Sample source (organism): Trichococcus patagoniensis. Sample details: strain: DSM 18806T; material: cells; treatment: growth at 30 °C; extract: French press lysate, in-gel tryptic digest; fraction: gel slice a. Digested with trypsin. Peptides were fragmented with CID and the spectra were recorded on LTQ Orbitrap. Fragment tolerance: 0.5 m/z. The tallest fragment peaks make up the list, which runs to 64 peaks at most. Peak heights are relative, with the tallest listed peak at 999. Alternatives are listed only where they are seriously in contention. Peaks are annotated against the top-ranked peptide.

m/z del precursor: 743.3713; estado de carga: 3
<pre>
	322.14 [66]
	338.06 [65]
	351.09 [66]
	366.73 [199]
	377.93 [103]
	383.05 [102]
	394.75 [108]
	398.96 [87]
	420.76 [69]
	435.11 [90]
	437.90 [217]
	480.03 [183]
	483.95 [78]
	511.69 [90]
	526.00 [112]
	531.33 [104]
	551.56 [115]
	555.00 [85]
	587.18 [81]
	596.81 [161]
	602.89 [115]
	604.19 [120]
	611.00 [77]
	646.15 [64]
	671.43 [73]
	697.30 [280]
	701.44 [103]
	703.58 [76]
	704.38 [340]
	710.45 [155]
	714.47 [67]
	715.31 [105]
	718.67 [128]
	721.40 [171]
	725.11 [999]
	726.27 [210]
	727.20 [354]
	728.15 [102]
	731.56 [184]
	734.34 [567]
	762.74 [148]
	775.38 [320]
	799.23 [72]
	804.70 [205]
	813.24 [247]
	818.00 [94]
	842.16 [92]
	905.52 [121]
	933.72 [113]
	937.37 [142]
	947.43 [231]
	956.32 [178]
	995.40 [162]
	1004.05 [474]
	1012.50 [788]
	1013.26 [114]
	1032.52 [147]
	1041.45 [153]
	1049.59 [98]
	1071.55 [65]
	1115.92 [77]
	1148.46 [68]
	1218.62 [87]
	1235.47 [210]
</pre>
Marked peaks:
596.81 → b12-H2O 2+
646.15 → y13 2+
704.38 → y7
727.20 → b14 2+
762.74 → b15 2+
775.38 → y8
813.24 → b16 2+
842.16 → b17 2+
937.37 → b9
947.43 → b19-H2O 2+
956.32 → b19 2+
1004.05 → b20-H2O 2+
1032.52 → b21-H2O 2+
1041.45 → b21 2+
Best hit: ANGVHTIMITGDNEATGQTIGK 90%
Organism: Trichococcus patagoniensis | Precursor neutral mass: 2227.092 Da